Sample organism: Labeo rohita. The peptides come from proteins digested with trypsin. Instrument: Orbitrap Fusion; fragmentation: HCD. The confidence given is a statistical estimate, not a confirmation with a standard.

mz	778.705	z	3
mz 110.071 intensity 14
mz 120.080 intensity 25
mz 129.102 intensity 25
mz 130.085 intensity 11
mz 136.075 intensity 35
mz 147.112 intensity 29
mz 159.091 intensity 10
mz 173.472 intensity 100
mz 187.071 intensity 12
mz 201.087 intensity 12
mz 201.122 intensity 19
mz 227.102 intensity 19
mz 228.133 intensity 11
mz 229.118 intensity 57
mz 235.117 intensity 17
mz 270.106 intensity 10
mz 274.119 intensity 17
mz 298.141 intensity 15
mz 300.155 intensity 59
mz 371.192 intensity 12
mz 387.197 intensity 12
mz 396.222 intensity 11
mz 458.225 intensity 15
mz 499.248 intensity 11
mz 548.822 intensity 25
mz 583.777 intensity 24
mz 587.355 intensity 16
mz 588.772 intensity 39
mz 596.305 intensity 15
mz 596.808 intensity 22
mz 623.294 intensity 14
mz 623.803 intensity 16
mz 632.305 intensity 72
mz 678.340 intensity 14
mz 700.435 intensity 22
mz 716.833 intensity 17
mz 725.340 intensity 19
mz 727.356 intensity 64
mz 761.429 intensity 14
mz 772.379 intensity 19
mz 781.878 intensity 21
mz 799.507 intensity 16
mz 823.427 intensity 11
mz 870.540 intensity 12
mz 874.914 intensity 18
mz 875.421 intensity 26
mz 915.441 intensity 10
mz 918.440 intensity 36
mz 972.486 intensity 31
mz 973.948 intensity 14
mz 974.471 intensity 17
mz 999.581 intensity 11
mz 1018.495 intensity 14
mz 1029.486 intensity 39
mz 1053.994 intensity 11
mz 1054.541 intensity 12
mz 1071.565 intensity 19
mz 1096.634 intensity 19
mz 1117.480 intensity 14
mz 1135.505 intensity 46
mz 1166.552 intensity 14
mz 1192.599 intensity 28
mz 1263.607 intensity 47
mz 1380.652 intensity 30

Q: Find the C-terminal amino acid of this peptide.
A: That is lysine (K).

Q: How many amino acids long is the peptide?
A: The peptide is 22 residues long.

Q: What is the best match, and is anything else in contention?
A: IDAAQSWLADPHGGPEGEENIK - 99%

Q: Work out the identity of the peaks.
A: 147.11 y_1+ | 915.44 y_8+ | 458.23 y_8++ | 1029.49 y_10+ | 1166.55 y_11+ | 583.78 y_11++ | 1263.61 y_12+ | 632.31 y_12++ | 725.34 y_14++ | 781.88 y_15++ | 874.91 y_16++ | 918.44 y_17++ | 229.12 b_2+ | 300.16 b_3+ | 371.19 b_4+ | 499.25 b_5+ | 129.10 y_1-H2O+ | 130.09 y_1-NH3+ | 623.29 y_12-H2O++ | 716.83 y_14-NH3++ | 973.95 y_18-NH3++ | 201.12 a_2+ | 110.07 Imm-H | 159.09 Imm-W | 875.42 y_16++ isotope

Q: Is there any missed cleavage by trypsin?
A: None present.